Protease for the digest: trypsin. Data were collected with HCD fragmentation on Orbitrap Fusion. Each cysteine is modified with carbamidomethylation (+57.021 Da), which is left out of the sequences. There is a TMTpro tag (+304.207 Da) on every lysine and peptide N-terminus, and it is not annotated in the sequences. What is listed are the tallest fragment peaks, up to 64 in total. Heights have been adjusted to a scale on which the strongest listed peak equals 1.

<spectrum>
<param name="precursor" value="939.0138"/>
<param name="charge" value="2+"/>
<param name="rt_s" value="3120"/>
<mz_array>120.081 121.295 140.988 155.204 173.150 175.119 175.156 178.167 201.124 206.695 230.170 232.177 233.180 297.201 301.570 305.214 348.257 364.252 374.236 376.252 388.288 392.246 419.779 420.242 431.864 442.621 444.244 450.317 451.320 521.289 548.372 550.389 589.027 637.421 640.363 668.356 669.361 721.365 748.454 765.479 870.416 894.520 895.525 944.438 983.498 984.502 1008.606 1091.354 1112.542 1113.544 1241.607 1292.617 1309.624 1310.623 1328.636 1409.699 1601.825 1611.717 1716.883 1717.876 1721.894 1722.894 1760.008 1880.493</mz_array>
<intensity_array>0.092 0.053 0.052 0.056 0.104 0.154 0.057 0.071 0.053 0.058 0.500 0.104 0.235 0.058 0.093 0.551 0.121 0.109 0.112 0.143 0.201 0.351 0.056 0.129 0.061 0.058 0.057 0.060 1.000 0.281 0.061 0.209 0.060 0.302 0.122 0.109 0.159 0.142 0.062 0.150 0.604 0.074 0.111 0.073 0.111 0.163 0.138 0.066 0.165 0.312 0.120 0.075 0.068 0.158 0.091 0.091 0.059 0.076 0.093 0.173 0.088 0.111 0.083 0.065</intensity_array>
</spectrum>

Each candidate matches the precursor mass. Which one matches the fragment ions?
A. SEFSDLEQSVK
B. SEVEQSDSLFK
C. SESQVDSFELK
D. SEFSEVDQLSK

A, that is, SEFSDLEQSVK. Looking at matched b and y ions, we get 11 for A, 3 for B, 3 for C and 6 for D.

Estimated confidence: 99%
Ions assigned: 120.081 [Imm-F], 305.214 [tag ion], 364.252 [a1], 392.246 [b1], 451.320 [y1], 521.289 [b2], 550.389 [y2], 637.421 [y3], 640.363 [a3], 668.356 [b3], 748.454 [y4-NH3], 765.479 [y4], 870.416 [b5], 894.520 [y5], 983.498 [b6], 1112.542 [b7], 1309.624 [b9-H2O]